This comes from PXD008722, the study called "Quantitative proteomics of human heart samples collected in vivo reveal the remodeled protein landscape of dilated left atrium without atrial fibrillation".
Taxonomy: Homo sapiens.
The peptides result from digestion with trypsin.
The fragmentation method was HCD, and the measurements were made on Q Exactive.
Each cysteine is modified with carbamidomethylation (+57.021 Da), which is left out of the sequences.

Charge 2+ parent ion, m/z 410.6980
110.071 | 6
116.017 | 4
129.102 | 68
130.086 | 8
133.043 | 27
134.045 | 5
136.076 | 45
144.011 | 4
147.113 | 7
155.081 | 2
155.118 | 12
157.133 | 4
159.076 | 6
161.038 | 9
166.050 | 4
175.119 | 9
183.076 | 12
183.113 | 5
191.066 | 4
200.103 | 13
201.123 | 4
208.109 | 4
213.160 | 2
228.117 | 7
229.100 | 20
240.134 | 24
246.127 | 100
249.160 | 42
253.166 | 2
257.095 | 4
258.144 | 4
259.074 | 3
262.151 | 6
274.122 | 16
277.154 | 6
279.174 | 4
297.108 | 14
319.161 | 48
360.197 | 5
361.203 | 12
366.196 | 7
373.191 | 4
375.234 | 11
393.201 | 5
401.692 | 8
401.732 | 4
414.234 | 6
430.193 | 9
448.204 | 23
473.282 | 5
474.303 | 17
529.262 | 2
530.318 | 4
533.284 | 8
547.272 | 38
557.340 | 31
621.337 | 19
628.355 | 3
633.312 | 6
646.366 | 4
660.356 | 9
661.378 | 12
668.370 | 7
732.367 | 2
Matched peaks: 134.045 y1, 191.066 y2, 319.161 y3, 448.204 y4, 547.272 y5, 660.356 y6, 274.122 b2, 373.191 b3, 430.193 y4-H2O, 529.262 y5-H2O, 133.043 a1, 246.127 a2, 401.692 prec-H2O(2+), 414.234 internal-VEKG
Top candidate: CLVEKGD, 99%
Formula: C33H57N9O13S
Monoisotopic mass: 819.3797 Da
Mass error: +2.2 ppm
Intensity explained: 36%
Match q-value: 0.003
Measured neutral mass: 819.381 Da
Order not fixed by the main ion series: none